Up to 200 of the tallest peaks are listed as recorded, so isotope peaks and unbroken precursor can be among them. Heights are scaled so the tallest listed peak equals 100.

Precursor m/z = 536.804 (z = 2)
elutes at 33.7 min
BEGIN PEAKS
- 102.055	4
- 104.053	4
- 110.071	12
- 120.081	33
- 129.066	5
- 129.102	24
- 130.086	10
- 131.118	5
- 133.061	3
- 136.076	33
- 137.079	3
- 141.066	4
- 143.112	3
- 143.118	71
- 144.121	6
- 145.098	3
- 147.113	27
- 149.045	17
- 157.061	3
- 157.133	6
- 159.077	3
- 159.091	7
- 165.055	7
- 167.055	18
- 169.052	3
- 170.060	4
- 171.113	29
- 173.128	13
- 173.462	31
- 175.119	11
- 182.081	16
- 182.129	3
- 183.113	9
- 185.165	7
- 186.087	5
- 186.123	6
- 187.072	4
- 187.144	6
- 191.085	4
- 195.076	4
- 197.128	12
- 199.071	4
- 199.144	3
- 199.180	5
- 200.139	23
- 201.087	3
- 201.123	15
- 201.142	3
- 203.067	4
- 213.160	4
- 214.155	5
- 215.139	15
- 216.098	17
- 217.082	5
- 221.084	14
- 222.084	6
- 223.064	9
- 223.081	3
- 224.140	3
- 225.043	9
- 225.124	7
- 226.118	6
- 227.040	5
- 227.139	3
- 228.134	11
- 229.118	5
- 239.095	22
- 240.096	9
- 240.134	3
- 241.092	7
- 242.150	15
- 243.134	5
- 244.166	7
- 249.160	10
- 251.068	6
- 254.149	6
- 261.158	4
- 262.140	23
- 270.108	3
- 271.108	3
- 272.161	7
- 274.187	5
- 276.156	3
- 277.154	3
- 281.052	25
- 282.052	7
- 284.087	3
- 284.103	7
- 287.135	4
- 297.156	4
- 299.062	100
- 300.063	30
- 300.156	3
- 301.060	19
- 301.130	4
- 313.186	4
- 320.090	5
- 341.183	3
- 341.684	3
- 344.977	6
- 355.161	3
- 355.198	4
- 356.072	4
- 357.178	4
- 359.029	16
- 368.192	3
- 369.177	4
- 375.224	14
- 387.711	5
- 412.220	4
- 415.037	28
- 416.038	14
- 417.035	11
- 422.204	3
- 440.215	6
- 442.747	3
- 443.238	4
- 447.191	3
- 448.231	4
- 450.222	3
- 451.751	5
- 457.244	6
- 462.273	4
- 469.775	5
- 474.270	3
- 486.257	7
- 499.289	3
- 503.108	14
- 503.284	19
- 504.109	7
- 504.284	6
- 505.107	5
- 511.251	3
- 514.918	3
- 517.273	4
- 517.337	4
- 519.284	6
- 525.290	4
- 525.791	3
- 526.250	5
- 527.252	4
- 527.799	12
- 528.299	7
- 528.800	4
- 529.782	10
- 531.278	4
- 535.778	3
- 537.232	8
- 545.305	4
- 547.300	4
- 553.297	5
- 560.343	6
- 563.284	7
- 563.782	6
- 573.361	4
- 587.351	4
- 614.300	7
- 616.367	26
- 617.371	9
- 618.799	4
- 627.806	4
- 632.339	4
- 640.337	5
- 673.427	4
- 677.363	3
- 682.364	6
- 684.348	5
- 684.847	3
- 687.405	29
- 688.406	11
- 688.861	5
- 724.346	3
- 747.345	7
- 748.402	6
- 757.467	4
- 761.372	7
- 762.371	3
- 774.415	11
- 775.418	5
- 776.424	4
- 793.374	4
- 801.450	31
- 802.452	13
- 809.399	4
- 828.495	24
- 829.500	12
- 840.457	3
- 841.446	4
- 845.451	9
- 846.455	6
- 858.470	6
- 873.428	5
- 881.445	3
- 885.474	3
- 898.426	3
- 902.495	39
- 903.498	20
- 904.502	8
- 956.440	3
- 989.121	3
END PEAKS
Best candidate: GLTNALQIDK, probability 99%
Formula: C46H81N13O16
Monoisotopic mass: 1071.5924 Da
Share of listed intensity explained: 29%
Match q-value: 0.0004
Order not fixed by the main ion series: G1-L2
Matched peaks:
129.102  y_1-H2O
130.086  y_1-NH3
143.118  a_2
144.121  a_2 M+1
147.113  y_1
171.113  b_2
244.166  a_3
254.149  b_3-H2O
262.140  y_2
272.161  b_3
287.135  internal TNA
313.186  internal ALQ
357.178  internal QID
368.192  b_4-H2O
369.177  b_4-NH3
375.224  y_3
440.215  b_5-NH3
442.747  y_8-H2O²⁺
443.238  y_8-NH3²⁺
451.751  y_8²⁺
457.244  b_5
486.257  y_4-NH3
499.289  y_9-H2O²⁺
503.284  y_4
504.284  y_4 M+1
527.799  p-H2O²⁺
528.299  p-H2O²⁺ M+1
528.800  p-H2O²⁺ M+2
553.297  b_6-NH3
616.367  y_5
617.371  y_5 M+1
687.405  y_6
688.406  y_6 M+1
801.450  y_7
802.452  y_7 M+1
885.474  y_8-NH3
902.495  y_8
903.498  y_8 M+1
904.502  y_8 M+2

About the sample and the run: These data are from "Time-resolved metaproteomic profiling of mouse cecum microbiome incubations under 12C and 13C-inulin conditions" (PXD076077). The digest was prepared with trypsin. MS2 spectra: HCD, acquired on Orbitrap Fusion.